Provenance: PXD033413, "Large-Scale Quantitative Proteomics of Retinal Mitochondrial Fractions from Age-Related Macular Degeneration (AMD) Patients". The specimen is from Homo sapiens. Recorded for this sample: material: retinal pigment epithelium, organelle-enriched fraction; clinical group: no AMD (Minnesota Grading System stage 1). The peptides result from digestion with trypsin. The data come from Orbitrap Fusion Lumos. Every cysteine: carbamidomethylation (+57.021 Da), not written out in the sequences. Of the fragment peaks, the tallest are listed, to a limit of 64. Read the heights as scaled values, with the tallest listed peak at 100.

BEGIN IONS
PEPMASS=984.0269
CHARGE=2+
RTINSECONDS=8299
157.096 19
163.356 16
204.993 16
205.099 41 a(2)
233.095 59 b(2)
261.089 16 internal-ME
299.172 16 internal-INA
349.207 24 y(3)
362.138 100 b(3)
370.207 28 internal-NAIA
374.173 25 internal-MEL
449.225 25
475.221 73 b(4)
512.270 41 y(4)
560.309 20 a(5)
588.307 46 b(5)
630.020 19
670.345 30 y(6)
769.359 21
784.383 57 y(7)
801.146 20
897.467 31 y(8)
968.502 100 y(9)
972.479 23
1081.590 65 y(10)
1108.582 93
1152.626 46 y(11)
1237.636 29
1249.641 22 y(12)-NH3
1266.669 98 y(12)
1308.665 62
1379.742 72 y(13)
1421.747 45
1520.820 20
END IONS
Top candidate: TMELLINAIAINSAYTTK
Reliability: 99%
Mods: none; Elemental formula: C87H147N21O28S; Calculated monoisotopic mass: 1966.0445 Da; Intensity explained: 71%; Cleavages seen: 13 of 17; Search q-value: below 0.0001; From protein: Plasma membrane calcium-transporting ATPase 2 (ATP2B2, Q01814); Residues: 534-551; Taxon: Homo sapiens; Observed mass: 1966.039 Da